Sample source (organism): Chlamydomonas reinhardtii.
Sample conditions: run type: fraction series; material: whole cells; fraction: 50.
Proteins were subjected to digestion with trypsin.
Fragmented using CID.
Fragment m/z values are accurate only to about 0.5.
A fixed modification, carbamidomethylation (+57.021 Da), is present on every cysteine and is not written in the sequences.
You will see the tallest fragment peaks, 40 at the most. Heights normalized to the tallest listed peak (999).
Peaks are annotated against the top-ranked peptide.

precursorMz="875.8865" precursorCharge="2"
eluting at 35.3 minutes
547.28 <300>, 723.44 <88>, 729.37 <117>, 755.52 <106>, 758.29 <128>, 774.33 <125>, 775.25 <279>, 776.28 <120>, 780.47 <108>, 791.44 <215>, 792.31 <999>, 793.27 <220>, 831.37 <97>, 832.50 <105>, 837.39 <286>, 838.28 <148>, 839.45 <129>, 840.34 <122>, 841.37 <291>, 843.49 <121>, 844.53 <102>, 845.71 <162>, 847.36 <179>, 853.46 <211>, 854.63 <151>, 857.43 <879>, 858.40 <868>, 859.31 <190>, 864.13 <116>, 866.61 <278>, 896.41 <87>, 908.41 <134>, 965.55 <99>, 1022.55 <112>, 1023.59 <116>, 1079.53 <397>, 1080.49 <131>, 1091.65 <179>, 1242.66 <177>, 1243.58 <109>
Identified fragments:
- 723.44: y7
- 729.37: b6
- 758.29: a7
- 780.47: y8
- 837.39: y9
- 838.28: y9 M+1
- 843.49: b8
- 896.41: b9-H2O
- 908.41: y10
- 965.55: y11
- 1022.55: y12
- 1079.53: y13
- 1080.49: y13 M+1
- 1242.66: y14
Match: YDETYGGGAGGGGTYGIR
Probability: 0.99
Not ruled out: none found
PTMs: none
Chemical formula: C75H107N21O28
Backbone bonds with an ion: 8 of 17
From protein: F-box domain-containing protein (CHLRE_10g463250v5, A0A2K3DC18)
Protein's organism: Chlamydomonas reinhardtii